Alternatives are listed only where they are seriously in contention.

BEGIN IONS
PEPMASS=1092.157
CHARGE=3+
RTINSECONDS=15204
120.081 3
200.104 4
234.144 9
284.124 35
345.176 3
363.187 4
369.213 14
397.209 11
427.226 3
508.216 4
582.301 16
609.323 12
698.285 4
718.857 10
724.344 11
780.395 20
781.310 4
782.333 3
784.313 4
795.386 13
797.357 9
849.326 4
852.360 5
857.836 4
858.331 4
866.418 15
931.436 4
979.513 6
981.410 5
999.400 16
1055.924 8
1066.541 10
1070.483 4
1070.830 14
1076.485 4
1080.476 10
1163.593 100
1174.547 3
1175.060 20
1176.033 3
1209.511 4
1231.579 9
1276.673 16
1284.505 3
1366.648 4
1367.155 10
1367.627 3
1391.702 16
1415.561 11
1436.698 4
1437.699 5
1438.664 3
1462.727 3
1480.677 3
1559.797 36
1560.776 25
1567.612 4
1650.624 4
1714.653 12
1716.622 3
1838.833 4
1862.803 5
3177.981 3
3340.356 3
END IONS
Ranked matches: {"[Carbamyl]-EKSHC[Carbamidomethyl]IAEVENDEMPADLPSLAADFVESK": "90%"}
Modified residues: carbamylation on the N-terminus and carbamidomethylation on C5; Formula: C138H216N36O52S2; Theoretical neutral mass: 3273.4806 Da; Explained intensity: 62%; Bond coverage: 13 of 28; Species: Homo sapiens; Stretches of unproven order: E1-M14, F25-V26, S28-K29
Explained peaks:
- y2, 234.144
- y3, 363.187
- y5, 609.323
- y6, 724.344
- y7, 795.386
- y8, 866.418
- y9, 979.513
- y10, 1066.541
- y11, 1163.593
- y11^2, 582.301
- y12, 1276.673
- y13, 1391.702
- y14, 1462.727
- y15, 1559.797
- y15^2, 780.395
- y3-18, 345.176
- b2-17, 284.124
- b4-17, 508.216
- b7-17, 852.360
- b8-17, 981.410
- b9-17, 1080.476
- b10-17, 1209.511
- b13-17, 1567.612
- b13-17^2, 784.313
- int. PSLA, 369.213
- int. PADL, 397.209
- imm(F), 120.081

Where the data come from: The sample material stems from Homo sapiens. Sample details: fraction: 03. The peptide ions were fragmented by HCD.